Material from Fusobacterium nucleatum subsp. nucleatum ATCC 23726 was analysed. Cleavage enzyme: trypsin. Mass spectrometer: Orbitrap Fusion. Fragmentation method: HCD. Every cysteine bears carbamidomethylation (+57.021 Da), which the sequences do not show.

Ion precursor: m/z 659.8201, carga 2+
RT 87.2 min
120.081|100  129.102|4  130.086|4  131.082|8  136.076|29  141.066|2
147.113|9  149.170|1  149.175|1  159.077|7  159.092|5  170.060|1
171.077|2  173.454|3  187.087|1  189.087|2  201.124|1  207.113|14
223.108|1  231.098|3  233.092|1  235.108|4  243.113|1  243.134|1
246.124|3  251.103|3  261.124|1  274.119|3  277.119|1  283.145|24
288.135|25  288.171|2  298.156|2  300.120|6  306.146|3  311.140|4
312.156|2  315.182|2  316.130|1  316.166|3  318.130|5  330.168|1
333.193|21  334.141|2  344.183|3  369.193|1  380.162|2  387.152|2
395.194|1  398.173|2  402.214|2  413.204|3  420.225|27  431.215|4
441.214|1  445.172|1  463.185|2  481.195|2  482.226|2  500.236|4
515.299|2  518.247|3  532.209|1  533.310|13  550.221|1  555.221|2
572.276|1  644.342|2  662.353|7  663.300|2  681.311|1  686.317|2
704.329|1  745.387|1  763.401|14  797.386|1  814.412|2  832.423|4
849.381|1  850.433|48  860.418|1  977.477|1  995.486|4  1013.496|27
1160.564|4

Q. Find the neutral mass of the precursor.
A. Evaluating 2 × (m/z − 1.00728) gives 1317.626 Da.

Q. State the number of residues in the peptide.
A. A total of 11 residues.

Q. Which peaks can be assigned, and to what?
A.
147.11,y1+ +K
333.19,y2+ +W
420.23,y3+ +S
533.31,y4+ +L
662.35,y5+ +E
763.40,y6+ +T
850.43,y7+ +S
1013.50,y8+ +Y
1160.56,y9+ +F
159.08,b2+ +AS
306.15,b3+ +F
129.10,y1-H2O+
130.09,y1-NH3+
315.18,y2-H2O+
316.17,y2-NH3+
402.21,y3-H2O+
515.30,y4-H2O+
644.34,y5-H2O+
745.39,y6-H2O+
832.42,y7-H2O+
995.49,y8-H2O+
572.28,y9-NH3++
141.07,b2-H2O+
288.14,b3-H2O+
131.08,a2+
171.08,ST-H2O internal
189.09,ST internal
201.12,LS internal
207.11,SF-CO internal
223.11,YS-CO internal
231.10,TE internal
233.09,YS-H2O internal
235.11,SF internal
243.13,EL internal
246.12,SW-CO internal
251.10,YS internal
274.12,SW internal
283.15,FY-CO internal
300.12,STE-H2O internal
311.14,FY internal
312.16,ELS-H2O internal
318.13,STE internal
330.17,ELS internal
344.18,TEL internal
380.16,SFY-H2O internal
398.17,SFY internal
431.22,STEL internal
481.20,YSTE internal
120.08,F immonium
136.08,Y immonium
159.09,W immonium

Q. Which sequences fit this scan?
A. ASFYSTELSWK
ID confidence: 0.99
Competing matches: none in contention

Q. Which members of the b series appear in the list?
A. b2 and b3.

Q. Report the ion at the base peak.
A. The identity of the m/z 120.081 peak is F immonium: the immonium ion of phenylalanine.

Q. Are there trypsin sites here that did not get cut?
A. No.

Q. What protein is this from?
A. Outer membrane autotransporter barrel domain protein (HMPREF0397_1639, D5REK4), residues 3297 to 3307.